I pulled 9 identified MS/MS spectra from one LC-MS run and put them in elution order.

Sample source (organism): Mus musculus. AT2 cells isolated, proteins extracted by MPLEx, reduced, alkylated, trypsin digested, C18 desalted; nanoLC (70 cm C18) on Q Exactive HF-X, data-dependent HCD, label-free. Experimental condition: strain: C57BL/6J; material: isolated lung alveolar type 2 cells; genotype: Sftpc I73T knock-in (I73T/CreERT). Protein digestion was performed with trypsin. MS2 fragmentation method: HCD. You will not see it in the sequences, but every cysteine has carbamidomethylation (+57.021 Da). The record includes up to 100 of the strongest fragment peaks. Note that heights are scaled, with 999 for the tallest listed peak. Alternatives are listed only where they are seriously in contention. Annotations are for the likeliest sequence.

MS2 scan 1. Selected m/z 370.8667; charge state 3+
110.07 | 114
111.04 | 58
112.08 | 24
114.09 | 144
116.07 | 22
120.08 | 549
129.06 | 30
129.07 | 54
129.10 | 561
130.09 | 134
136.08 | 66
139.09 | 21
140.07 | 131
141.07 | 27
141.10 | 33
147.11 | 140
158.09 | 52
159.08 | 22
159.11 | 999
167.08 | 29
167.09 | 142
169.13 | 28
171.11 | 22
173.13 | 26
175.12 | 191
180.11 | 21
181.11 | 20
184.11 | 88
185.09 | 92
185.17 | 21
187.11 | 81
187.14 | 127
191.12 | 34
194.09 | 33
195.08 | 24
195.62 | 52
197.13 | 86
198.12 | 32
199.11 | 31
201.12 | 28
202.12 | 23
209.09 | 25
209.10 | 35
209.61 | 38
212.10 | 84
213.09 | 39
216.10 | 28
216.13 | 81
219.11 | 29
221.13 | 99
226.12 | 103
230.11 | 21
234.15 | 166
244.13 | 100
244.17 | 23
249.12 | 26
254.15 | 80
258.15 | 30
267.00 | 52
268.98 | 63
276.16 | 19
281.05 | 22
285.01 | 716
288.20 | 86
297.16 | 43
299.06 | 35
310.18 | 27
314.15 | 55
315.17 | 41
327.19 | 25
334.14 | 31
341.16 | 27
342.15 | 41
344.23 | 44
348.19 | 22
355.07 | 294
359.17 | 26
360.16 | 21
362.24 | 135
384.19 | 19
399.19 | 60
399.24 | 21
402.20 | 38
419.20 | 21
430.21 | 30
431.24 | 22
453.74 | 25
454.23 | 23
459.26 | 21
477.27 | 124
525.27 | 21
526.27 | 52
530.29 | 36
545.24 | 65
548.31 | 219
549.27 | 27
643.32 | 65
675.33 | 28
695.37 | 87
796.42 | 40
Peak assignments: imm F at 120.08; y1-H2O at 129.10; y1-NH3 at 130.09; y1 at 147.11; a2 at 159.11; b2 at 187.11; y2-H2O at 216.13; y2 at 234.15; b3-H2O at 297.16; b3 at 315.17; internal FAD at 334.14; y3-H2O at 344.23; y6 2+ at 348.19; y3 at 362.24; b4-NH3 at 399.19; internal ADKS at 402.20; y8-H2O 2+ at 453.74; y8-NH3 2+ at 454.23; y4-H2O at 459.26; y4 at 477.27; y5-H2O at 530.29; y5 at 548.31; y6 at 695.37; y7 at 796.42
Peptide: SVQTFADKSK, confident, 99%
Mass error: +5.9 ppm

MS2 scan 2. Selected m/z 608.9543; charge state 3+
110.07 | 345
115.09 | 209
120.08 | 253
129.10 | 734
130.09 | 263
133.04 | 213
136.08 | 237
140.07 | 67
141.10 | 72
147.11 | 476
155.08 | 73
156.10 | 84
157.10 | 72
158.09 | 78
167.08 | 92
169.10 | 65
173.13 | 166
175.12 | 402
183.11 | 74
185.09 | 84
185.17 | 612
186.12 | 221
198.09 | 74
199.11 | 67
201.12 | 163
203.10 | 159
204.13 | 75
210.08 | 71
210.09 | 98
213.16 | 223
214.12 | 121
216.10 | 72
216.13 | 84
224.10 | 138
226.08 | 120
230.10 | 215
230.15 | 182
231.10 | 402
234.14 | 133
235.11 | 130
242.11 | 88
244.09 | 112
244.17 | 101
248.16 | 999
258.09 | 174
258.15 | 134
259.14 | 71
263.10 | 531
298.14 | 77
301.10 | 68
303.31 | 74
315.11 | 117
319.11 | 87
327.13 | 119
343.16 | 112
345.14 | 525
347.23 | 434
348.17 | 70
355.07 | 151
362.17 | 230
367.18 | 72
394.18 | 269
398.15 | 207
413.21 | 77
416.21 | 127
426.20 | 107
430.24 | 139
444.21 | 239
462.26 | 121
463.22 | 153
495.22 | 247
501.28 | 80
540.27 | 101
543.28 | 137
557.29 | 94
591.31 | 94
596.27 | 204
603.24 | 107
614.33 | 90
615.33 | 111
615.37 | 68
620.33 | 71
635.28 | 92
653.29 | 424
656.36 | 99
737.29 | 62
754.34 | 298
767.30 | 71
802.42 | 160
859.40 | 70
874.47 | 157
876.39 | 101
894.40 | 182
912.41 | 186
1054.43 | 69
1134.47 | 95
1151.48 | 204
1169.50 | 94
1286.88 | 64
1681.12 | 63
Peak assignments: y1-H2O at 129.10; y1-NH3 at 130.09; imm C(cam) at 133.04; y1 at 147.11; a2 at 185.17; b2 at 213.16; y2-H2O at 216.13; y2 at 234.14; internal CGT-H2O at 301.10; internal PCG at 315.11; internal CGT at 319.11; internal TEN-H2O at 327.13; internal ENV at 343.16; internal TEN at 345.14; y3 at 394.18; internal VTEN at 444.21; y4 at 495.22; b5-NH3 at 540.27; b5 at 557.29; y5 at 596.27; y6-H2O at 635.28; y6 at 653.29; b6 at 656.36; y7 at 754.34; y9-H2O at 894.40; y9 at 912.41; y10-H2O at 1054.43; y11-H2O at 1151.48; y11 at 1169.50
Peptide: IVTENVPCGTTGTTCSK, confident, 99%
Mass error: +0.9 ppm

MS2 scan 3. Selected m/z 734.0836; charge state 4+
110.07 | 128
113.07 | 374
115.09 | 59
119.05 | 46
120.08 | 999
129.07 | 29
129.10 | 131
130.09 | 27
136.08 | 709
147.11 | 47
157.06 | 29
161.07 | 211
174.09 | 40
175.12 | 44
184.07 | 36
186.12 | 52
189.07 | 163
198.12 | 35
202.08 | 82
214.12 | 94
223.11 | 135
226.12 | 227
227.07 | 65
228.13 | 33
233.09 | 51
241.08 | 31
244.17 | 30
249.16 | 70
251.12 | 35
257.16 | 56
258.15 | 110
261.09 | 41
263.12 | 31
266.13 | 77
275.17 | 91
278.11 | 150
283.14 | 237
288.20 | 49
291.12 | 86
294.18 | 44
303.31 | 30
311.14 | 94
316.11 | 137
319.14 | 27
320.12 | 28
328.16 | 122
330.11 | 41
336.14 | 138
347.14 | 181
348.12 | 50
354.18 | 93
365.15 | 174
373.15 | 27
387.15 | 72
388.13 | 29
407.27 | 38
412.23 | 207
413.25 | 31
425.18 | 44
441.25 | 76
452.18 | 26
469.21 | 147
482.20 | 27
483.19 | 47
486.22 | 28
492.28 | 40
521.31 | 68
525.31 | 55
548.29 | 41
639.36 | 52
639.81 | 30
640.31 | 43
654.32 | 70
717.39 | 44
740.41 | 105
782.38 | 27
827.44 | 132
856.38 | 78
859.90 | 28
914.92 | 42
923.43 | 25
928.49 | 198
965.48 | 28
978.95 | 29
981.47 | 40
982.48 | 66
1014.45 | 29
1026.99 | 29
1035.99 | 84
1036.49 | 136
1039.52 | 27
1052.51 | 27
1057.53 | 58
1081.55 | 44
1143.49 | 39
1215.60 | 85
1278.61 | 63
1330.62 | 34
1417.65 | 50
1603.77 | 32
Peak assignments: imm H at 110.07; imm F at 120.08; y1-H2O at 129.10; y1-NH3 at 130.09; imm Y at 136.08; y1 at 147.11; a2 at 161.07; internal NS-CO at 174.09; internal NS-H2O at 184.07; internal GK at 186.12; b2 at 189.07; internal PQ-CO at 198.12; internal NS at 202.08; internal PQ at 226.12; internal NL at 228.13; y2-H2O at 257.16; y2-NH3 at 258.15; internal HQ at 266.13; y2 at 275.17; internal YN at 278.11; internal FY-CO at 283.14; internal FY at 311.14; b3 at 336.14; internal YNS-H2O at 347.14; internal PQQ at 354.18; internal YNS at 365.15; y3 at 412.23; internal FYN at 425.18; internal PQQD at 469.21; y4 at 525.31; y5 at 639.36; internal PQQDGK at 654.32; y6 at 740.41; y7 at 827.44; y17-NH3 2+ at 914.92; y17 2+ at 923.43; y8 at 928.49; y18-NH3 2+ at 978.95; y19-H2O 2+ at 1026.99; y19 2+ at 1035.99; y19 2+ 13C at 1036.49; y9-H2O at 1039.52; y9 at 1057.53; y11 at 1215.60; y12 at 1330.62; y13 at 1417.65
Peptide: GMFYNSYPQQDGKSDGTETSTNLHQK, confident, 99%
Mass error: +4.1 ppm

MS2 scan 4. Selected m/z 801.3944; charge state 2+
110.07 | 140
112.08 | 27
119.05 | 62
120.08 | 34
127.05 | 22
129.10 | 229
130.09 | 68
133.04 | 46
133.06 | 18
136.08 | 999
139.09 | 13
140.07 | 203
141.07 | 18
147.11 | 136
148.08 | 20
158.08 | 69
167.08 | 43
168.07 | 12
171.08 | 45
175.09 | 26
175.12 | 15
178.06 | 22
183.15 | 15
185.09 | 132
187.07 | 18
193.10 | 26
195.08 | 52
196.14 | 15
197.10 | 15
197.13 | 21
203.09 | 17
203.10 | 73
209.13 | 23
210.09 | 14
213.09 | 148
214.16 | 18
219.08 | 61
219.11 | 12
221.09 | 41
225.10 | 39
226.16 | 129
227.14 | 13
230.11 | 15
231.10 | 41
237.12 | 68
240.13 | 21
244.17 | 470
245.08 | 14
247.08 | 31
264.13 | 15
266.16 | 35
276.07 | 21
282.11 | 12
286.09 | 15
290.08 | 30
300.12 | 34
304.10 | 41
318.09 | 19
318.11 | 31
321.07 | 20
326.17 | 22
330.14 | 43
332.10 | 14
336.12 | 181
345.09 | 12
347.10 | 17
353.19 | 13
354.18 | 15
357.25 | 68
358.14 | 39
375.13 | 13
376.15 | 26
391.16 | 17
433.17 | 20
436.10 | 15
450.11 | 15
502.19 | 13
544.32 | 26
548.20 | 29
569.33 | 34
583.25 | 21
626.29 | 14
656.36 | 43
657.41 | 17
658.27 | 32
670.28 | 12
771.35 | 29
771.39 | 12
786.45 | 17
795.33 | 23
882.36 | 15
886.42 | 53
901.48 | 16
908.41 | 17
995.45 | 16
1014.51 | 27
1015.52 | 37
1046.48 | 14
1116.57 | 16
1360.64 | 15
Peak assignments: y1 at 175.12; a2 at 214.16; y5 at 544.32; y6 at 657.41; y7 at 786.45; y8 at 901.48; y9 at 1015.52; y10 at 1116.57; y12 at 1360.64
Peptide: QLDETNDELGQIAR, fairly confident, 90%
Mass error: +3.1 ppm

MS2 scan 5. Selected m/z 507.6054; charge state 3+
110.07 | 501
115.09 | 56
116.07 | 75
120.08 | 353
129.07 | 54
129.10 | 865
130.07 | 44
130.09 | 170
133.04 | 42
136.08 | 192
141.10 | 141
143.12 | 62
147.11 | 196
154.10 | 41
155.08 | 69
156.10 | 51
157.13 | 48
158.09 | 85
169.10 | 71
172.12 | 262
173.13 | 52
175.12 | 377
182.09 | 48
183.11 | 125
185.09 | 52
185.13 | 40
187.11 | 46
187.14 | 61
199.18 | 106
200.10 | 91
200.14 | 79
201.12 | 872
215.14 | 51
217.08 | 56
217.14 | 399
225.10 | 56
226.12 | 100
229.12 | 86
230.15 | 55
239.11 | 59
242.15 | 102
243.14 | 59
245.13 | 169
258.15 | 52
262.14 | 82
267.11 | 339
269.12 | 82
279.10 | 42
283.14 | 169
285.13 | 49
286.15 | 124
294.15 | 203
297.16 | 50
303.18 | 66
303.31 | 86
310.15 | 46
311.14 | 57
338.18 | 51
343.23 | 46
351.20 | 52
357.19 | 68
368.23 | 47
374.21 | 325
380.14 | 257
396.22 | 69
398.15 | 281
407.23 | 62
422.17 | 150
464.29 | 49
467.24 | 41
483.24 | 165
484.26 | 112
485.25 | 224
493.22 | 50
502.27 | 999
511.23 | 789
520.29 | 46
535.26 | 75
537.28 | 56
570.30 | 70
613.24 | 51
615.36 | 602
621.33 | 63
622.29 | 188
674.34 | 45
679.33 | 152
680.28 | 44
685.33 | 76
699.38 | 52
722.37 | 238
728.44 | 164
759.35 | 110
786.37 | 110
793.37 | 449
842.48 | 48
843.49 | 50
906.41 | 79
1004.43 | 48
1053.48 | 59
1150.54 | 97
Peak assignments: imm H at 110.07; internal PA-CO at 141.10; y1-NH3 at 158.09; internal PA at 169.10; y1 at 175.12; internal QA at 200.10; a2 at 239.11; internal IQ at 242.15; b2 at 267.11; internal PAN at 283.14; y2-NH3 at 286.15; y2 at 303.18; y3-NH3 at 357.19; y3 at 374.21; b3-H2O at 380.14; internal LPAN at 396.22; b3 at 398.15; a4 at 483.24; y4-H2O at 484.26; y4-NH3 at 485.25; b4-H2O at 493.22; y4 at 502.27; b4 at 511.23; y5 at 615.36; b6 at 679.33; y6 at 728.44; b7 at 793.37; y7 at 842.48; y7 13C at 843.49
Peptide: HEMLPANLIQAQR, confident, 99%
Mass error: +0.9 ppm
Likely also present: MIKPFFHSLCDK (3+, m/z 508.26): y1 at 147.11; y2 at 262.14; y3 at 422.17; y4 at 535.26; y5 at 622.29; y6 at 759.35; y7 at 906.41; y8 at 1053.48; y9 at 1150.54

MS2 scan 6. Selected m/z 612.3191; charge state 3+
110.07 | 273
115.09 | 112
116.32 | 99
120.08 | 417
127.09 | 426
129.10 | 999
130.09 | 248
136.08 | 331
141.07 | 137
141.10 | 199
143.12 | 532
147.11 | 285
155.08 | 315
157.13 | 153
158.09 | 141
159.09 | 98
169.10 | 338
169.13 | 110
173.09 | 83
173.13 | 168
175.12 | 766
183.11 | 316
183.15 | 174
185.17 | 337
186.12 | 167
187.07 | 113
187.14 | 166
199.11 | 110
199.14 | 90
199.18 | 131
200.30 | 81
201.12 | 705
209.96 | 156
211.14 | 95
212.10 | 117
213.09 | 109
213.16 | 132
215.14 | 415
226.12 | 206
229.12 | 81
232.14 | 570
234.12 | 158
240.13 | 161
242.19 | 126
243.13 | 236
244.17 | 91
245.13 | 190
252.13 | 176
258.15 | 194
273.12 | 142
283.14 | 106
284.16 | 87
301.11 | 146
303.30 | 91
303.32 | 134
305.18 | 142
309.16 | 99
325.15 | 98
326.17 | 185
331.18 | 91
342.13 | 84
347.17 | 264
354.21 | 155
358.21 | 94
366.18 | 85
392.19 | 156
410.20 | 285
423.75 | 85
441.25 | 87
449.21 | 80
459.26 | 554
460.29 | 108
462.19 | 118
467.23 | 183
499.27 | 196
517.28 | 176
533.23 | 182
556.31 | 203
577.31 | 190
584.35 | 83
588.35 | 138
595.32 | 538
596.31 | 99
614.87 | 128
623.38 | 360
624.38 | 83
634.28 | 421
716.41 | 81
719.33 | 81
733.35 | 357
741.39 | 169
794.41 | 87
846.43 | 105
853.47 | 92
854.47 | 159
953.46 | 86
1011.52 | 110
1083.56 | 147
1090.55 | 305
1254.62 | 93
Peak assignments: imm F at 120.08; imm Y at 136.08; y1-NH3 at 158.09; y1 at 175.12; a2 at 201.12; internal PAG at 226.12; b2 at 229.12; y2 at 232.14; b3 at 326.17; y3 at 347.17; internal PAGK at 354.21; internal PFI at 358.21; y4 at 462.19; internal PAGKY at 517.28; y5 at 533.23; y6 at 634.28; y7 at 733.35; y8 at 846.43; y10 at 1090.55
Peptide: EVPAGKYPFIVTADDGR, confident, 99%
Mass error: +5.1 ppm

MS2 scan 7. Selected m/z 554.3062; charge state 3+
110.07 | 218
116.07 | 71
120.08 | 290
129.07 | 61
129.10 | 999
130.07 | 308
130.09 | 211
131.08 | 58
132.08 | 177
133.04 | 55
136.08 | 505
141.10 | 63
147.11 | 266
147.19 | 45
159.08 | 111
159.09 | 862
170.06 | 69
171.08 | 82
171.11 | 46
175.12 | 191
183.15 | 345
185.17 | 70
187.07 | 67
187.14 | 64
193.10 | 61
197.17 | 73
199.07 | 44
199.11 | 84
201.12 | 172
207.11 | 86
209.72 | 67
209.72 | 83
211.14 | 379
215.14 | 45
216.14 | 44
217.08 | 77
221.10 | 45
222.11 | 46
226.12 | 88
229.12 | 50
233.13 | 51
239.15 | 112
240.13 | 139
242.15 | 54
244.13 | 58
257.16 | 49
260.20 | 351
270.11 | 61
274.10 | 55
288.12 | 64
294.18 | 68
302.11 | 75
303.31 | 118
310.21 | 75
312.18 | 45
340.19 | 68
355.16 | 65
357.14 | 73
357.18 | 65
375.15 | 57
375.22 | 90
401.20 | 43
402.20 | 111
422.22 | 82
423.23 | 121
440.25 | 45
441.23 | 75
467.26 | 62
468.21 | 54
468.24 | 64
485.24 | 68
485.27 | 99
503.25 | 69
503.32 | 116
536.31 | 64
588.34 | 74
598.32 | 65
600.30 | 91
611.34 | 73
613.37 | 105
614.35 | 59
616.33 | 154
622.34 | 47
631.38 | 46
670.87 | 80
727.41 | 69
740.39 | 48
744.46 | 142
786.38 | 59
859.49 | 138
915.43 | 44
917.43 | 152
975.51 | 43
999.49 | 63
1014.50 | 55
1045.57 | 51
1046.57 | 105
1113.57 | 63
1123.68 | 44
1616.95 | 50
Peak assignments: y1-H2O at 129.10; y1-NH3 at 130.09; y1 at 147.11; imm W at 159.09; b2-NH3 at 199.11; b2 at 216.14; y2 at 260.20; internal ADT-H2O at 270.11; internal SAD at 274.10; internal ADT at 288.12; internal DIQ at 357.18; internal SADT at 375.15; y3 at 375.22; internal ADTL at 401.20; b4 at 402.20; b5-H2O at 485.24; internal DIQK at 485.27; b5 at 503.25; y4 at 503.32; a6 at 588.34; b6-H2O at 598.32; y5-H2O at 613.37; y5-NH3 at 614.35; b6 at 616.33; y5 at 631.38; y6 at 744.46; y7 at 859.49; b8 at 917.43; y8 at 1045.57
Peptide: KSADTLWDIQKDLK, confident, 99%
Mass error: +8.2 ppm

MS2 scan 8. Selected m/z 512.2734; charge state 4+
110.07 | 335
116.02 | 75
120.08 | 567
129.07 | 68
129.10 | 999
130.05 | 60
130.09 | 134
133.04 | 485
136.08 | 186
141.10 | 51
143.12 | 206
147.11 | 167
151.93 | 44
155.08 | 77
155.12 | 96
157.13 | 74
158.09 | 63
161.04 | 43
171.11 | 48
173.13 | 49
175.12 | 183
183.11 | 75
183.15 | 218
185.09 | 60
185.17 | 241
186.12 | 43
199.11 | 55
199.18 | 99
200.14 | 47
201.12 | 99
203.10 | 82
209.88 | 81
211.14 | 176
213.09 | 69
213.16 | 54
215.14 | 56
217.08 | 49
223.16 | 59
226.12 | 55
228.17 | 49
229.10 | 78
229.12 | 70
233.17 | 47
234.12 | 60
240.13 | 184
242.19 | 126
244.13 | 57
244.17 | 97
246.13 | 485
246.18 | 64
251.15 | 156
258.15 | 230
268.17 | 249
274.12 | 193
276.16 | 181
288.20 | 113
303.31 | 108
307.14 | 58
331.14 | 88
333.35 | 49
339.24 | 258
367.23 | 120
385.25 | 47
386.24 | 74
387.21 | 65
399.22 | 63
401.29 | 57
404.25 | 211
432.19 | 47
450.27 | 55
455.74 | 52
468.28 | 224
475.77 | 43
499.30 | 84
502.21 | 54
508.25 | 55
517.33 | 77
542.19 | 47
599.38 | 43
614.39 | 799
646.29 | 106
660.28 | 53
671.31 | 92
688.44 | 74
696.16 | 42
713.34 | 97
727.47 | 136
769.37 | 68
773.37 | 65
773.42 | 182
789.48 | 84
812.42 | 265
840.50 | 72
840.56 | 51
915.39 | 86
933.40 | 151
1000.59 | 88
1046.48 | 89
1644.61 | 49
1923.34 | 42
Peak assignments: y1-H2O at 129.10; y1-NH3 at 130.09; a1 at 133.04; y1 at 147.11; a2 at 246.13; y2-H2O at 258.15; b2 at 274.12; y2 at 276.16; internal GLC at 331.14; internal PLK at 339.24; y3-H2O at 386.24; internal LCL at 387.21; y3 at 404.25; internal TGLC at 432.19; internal PLKE at 468.28; internal KDEE at 502.21; y4 at 517.33; y5 at 614.39; b5 at 646.29; y6 at 727.47; y7 at 840.56; b8-H2O at 915.39; b8 at 933.40; y8 at 1000.59; b9 at 1046.48
Peptide: CIKDEETGLCLLPLKEK, confident, 99%
Mass error: +5.3 ppm

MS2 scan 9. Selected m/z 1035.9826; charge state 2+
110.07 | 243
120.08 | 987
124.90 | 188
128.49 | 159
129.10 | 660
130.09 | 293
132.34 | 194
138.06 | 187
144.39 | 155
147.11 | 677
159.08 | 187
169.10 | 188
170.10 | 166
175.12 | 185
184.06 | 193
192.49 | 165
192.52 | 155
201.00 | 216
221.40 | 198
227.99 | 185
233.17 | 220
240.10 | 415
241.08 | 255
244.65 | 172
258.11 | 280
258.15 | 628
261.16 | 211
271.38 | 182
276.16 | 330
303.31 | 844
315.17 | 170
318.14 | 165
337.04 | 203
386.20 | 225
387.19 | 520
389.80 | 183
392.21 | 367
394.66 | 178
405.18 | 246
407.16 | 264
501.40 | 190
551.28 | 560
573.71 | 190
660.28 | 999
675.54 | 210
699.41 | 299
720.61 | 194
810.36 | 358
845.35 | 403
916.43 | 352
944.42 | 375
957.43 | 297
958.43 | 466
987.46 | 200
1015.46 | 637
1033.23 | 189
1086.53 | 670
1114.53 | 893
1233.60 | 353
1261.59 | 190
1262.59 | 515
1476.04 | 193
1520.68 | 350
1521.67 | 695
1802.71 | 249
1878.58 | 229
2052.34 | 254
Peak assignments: imm F at 120.08; y1-H2O at 129.10; y1-NH3 at 130.09; y1 at 147.11; y2-H2O at 258.15; y2 at 276.16; y3-H2O at 386.20; y3-NH3 at 387.19; internal FQE at 405.18; internal FGSD at 407.16; y4 at 551.28; b5 at 660.28; y7 at 810.36; b7 at 845.35; a8 at 916.43; b8 at 944.42; y8 at 957.43; a9 at 987.46; b9 at 1015.46; a10 at 1086.53; b10 at 1114.53; a11 at 1233.60; b11 at 1261.59; b14 at 1520.68
Peptide: [Gln->pyro-Glu]-QNRYDGQVAVFGSDFQEK, confident, 99%
Mass error: +3.1 ppm